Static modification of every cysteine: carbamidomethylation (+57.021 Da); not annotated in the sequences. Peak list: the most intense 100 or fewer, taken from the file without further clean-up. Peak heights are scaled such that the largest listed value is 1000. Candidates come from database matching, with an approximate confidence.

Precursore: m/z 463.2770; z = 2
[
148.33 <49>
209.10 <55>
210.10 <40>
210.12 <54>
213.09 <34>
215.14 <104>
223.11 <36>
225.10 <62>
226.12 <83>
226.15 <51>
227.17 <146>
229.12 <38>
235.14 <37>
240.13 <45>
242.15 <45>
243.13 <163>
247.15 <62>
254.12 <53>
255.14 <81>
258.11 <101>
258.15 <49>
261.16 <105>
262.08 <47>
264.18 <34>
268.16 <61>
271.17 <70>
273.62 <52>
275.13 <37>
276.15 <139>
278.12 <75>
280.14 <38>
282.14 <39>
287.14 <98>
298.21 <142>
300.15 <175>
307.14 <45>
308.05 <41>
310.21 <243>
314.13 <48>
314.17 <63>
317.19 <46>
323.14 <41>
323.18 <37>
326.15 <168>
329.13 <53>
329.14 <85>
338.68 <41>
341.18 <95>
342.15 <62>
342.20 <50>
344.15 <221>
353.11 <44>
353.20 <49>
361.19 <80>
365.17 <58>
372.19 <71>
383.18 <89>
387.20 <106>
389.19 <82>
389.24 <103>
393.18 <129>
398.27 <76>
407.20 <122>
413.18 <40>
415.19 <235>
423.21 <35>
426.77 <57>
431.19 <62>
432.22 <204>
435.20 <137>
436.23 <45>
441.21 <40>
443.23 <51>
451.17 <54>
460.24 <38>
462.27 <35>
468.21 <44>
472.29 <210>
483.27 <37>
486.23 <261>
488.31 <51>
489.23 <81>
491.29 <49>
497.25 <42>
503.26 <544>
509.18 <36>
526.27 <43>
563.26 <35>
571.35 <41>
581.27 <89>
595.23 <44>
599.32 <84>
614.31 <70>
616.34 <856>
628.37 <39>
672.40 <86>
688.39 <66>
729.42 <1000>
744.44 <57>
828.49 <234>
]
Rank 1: PVLLAAGER 0.99
PTMs: none
Matched intensity: 46%
Cleavages seen: 6 of 8
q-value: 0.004
Cleavage: one end was not made by the enzyme
Peak labels: int(LL) (227.17) | y5-18^2 (243.13) | int(AGE) (258.11) | y2-17 (287.14) | b3 (310.21) | int(AAGE) (329.14) | y3-17 (344.15) | y3 (361.19) | y4-17 (415.19) | y4 (432.22) | y5-17 (486.23) | y5 (503.26) | y6-17 (599.32) | y6 (616.34) | y7 (729.42) | y8 (828.49)

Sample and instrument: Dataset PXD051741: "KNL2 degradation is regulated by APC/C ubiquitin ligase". Material from Arabidopsis thaliana was analysed. Sample conditions: extract: IgG bead affinity purification, in-gel tryptic digest. For digestion, trypsin was used. Spectra from maXis.